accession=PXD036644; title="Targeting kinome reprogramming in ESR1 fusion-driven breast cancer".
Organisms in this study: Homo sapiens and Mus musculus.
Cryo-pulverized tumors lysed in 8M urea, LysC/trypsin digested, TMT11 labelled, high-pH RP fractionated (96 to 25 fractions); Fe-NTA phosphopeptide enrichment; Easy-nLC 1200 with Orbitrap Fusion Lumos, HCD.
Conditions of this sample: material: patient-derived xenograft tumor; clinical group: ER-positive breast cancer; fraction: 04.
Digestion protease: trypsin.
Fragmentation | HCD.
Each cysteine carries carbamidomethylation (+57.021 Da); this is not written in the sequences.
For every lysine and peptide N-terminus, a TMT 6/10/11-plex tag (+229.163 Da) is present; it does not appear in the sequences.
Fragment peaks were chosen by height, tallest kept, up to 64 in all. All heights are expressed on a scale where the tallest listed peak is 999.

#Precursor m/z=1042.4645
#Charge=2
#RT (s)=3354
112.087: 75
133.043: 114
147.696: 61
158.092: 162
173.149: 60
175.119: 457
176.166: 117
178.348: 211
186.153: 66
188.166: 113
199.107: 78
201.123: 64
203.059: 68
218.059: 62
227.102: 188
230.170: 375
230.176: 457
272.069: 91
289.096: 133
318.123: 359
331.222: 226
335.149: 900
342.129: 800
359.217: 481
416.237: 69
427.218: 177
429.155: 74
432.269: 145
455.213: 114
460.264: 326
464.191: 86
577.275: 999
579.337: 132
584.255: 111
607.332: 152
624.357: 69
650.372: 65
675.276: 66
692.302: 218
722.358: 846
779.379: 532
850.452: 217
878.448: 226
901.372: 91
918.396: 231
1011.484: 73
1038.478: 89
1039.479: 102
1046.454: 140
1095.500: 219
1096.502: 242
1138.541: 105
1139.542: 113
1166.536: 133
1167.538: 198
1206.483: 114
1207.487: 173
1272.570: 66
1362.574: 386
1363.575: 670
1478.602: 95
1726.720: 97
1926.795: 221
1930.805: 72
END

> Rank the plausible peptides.
- ETFDGVCGAPEDIECR (prob. 0.99)

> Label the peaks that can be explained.
112.087  imm R-NH3
133.043  imm C(cam)
158.092  y1-NH3+
175.119  y1+
199.107  int PE-CO
218.059  int CG
227.102  int PE
230.170  cleaved tag
289.096  int CGA
318.123  y2-NH3+
331.222  a1+
335.149  y2+
342.129  int PED
359.217  b1+
432.269  a2+
455.213  int PEDI
460.264  b2+
464.191  y3+
577.275  y4+
579.337  a3+
584.255  int PEDIE
607.332  b3+
675.276  y5-NH3+
692.302  y5+
722.358  b4+
779.379  b5+
850.452  a6+
878.448  b6+
901.372  y7-NH3+
918.396  y7+
1038.478  b7+
1039.479  b7+ isotope
1046.454  y9+
1095.500  b8+
1096.502  b8+ isotope
1138.541  a9+
1139.542  a9+ isotope
1166.536  b9+
1206.483  y10+
1362.574  y12+

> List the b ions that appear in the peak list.
b1, b2, b3, b4, b5, b6, b7, b8 and b9.

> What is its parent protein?
Mucin-2 (MUC2, Q02817, Homo sapiens), residues 1324 to 1339.